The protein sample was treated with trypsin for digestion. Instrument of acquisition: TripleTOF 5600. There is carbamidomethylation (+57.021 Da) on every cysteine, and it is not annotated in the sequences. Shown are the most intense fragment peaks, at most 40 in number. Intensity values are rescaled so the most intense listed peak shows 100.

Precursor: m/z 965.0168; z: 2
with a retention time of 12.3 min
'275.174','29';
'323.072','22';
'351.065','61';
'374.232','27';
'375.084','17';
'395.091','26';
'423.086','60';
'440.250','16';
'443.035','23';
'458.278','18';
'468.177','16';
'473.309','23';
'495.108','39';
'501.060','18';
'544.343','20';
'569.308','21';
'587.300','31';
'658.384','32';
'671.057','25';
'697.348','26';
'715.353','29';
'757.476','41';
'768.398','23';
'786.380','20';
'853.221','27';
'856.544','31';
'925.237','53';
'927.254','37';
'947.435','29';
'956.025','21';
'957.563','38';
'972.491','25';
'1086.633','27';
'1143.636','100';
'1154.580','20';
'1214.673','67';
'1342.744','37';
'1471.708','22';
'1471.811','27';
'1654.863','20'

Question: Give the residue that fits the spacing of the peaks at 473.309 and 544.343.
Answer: The match is alanine (A): gap 71.034, residue mass 71.037.

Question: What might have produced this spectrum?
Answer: TGSVLQ(+0.98)QAGETVVNAVVGAK, 0.95

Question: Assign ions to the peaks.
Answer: {"y3": 275.174, "y4": 374.232, "y5": 473.309, "y6": 544.343, "y7": 658.384, "y10": 957.563, "y11": 1086.633, "y12": 1143.636, "y13": 1214.673, "y14": 1342.744, "b6": 587.300, "b7": 715.353, "b17": 1654.863, "b5-H2O": 440.250, "b7-H2O": 697.348, "b8-H2O": 768.398, "b12-H2O": 1154.580, "prec-H2O++": 956.025}